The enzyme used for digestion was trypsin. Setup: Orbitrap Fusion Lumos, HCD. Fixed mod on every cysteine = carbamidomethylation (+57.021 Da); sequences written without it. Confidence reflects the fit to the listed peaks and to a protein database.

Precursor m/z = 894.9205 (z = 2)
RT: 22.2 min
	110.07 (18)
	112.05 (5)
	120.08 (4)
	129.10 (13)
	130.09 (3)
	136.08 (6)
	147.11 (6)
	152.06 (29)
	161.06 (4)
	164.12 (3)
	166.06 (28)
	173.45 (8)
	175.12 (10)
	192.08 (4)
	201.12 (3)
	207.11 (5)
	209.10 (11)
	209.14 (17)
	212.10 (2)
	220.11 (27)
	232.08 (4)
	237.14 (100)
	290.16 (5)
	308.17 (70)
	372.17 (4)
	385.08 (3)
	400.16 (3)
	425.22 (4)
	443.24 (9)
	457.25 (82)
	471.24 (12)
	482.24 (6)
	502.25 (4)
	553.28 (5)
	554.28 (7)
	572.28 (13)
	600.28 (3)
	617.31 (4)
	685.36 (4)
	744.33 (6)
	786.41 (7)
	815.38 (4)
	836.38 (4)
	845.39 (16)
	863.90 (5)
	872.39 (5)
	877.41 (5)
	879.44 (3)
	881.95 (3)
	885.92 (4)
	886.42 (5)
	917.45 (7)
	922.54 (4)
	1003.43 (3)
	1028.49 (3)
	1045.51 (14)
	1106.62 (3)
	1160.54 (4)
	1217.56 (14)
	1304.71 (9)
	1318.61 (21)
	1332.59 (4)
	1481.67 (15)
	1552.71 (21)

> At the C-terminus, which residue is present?
Residue: arginine (R).

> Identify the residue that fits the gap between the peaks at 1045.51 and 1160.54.
A difference of 115.03 is observed; it matches aspartate (D), residue mass 115.03.

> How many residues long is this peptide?
Length: 16 residues.

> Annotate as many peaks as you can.
175.12 -> y1, 457.25 -> y4, 685.36 -> y6, 786.41 -> y7, 917.45 -> y8, 1045.51 -> y9, 1160.54 -> y10, 1318.61 -> y12, 1481.67 -> y13, 1552.71 -> y14, 845.39 -> y15++, 237.14 -> b2, 308.17 -> b3, 471.24 -> b4, 572.28 -> b5, 744.33 -> b7, 872.39 -> b8, 1003.43 -> b9, 1217.56 -> b11, 1332.59 -> b12, 1028.49 -> y9-NH3, 836.38 -> y15-H2O++, 290.16 -> b3-H2O, 554.28 -> b5-H2O, 600.28 -> b11-H2O++, 209.14 -> a2, 443.24 -> a4, 885.92 -> p-H2O++, 209.10 -> int HA, 372.17 -> int HAY, 110.07 -> imm(H), 136.08 -> imm(Y), 886.42 -> p-H2O++ isotope

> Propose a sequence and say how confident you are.
* VHAYTGDQMTLDGPQR (99%)